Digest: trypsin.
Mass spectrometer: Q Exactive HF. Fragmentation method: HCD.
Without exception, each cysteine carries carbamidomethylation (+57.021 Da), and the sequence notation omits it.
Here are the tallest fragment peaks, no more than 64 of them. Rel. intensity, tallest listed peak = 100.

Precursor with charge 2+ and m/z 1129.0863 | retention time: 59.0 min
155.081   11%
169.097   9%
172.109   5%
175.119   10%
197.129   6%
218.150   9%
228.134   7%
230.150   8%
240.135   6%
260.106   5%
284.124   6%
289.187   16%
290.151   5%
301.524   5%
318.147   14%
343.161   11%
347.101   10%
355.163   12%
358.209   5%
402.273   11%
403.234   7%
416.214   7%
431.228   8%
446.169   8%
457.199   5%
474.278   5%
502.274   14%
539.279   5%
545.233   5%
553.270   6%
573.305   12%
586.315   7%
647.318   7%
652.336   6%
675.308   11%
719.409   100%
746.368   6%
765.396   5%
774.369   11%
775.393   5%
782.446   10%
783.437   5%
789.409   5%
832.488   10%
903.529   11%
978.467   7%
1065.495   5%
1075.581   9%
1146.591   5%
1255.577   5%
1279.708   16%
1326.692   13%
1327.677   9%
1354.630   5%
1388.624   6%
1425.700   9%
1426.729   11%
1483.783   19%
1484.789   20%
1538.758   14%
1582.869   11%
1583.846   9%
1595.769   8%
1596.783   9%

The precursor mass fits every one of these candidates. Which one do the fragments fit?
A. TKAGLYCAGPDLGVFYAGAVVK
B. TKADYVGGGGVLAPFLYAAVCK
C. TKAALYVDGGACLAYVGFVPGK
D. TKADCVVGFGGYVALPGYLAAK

Candidate D, TKADCVVGFGGYVALPGYLAAK. The b and y ions that match come to 2 for A, 2 for B, 1 for C and 18 for D.

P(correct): 0.99
What each peak is:
155.08,internal PG
218.15,y(2)
230.15,b(2)
260.11,internal CV
289.19,y(3)
318.15,internal PGY
347.10,internal ADC
402.27,y(4)
403.23,internal VVGF
416.21,b(4)
431.23,internal LPGY
446.17,internal ADCV
573.31,internal PGYLAA
647.32,a(6)
675.31,b(6)
719.41,y(7)
774.37,b(7)
783.44,y(16)-NH3²⁺
832.49,y(8)
903.53,y(9)
978.47,b(9)
1255.58,b(12)
1279.71,y(13)
1354.63,b(13)
1425.70,b(14)
1483.78,y(15)
1484.79,y(15) isotope
1538.76,b(15)
1582.87,y(16)